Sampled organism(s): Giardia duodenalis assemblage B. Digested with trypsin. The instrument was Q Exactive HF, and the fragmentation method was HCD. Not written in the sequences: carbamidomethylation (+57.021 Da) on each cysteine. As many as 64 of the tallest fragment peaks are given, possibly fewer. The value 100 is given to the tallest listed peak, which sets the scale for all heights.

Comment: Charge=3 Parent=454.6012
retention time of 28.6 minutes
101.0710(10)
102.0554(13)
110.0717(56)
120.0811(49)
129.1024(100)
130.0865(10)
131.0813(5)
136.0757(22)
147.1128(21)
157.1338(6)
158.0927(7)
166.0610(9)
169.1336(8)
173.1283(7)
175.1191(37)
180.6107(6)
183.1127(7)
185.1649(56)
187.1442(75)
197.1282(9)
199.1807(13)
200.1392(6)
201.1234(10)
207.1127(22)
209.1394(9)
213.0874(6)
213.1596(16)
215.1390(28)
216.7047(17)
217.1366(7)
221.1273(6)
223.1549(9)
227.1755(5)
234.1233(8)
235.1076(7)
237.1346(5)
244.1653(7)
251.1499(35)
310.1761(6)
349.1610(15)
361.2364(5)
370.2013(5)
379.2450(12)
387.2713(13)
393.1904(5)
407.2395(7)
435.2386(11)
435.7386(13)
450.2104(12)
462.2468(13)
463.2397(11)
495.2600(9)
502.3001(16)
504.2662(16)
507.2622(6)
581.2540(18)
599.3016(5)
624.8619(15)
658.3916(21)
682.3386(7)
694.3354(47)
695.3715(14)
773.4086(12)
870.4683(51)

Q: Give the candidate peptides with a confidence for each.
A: LKLHPDGVDIVR
Estimated confidence: 99%

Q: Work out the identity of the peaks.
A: y1 (175.12) | y3 (387.27) | y4 (502.30) | y6 (658.39) | y7 (773.41) | y8 (870.47) | y8++ (435.74) | y9++ (504.27) | y11++ (624.86) | y1-NH3 (158.09) | y9-H2O++ (495.26) | b3-H2O++ (169.13) | internal KLH (379.25) | Imm-H (110.07)

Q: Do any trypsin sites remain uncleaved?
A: 1, on the C-terminal side of K2.

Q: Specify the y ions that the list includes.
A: y1, y3, y4, y6, y7, y8, y9 and y11.

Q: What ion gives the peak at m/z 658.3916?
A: The peak at m/z 658.3916 belongs to y6, i.e. the last 6 residues (GVDIVR), charge 1+.

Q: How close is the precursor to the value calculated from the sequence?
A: Theoretical m/z = 454.6015, thus error = -0.7 ppm.